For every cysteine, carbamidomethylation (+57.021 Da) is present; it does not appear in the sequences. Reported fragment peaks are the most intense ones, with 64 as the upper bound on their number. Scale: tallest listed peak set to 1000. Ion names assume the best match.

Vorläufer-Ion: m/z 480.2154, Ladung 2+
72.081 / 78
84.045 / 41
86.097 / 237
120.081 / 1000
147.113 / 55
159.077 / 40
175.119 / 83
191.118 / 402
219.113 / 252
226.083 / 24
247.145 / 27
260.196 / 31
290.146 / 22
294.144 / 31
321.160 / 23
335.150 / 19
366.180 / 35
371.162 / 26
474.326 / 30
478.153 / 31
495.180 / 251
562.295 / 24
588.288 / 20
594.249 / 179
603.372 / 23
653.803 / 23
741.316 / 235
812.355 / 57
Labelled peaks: 175.12: y1 +R, 335.15: y2 +C, 495.18: y3 +C, 594.25: y4 +V, 741.32: y5 +F, 371.16: y5^2, 812.36: y6 +A, 219.11: b2 +FA, 366.18: b3 +F, 478.15: y3-NH3, 191.12: a2, 247.15: int. FV, 72.08: immonium V, 120.08: immonium F
Peptide matches:
1. FAFVCCR [99%]
Mods: only the fixed ones; Formula: C42H62N12O10S2; Precursor mass error: +1.0 ppm; From protein: Small ribosomal subunit protein uS13 (rps-18, O18240); Protein positions: 40-46; Taxon: Caenorhabditis elegans; Measured neutral mass: 958.416 Da; Residues the ladder does not order: none

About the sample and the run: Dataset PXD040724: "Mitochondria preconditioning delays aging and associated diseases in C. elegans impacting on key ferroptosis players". The sample is from Caenorhabditis elegans. Recorded for this sample: material: whole worms; extract: tryptic digest of worm lysate. The digest was prepared with trypsin. Mass spectrometer used: Q Exactive.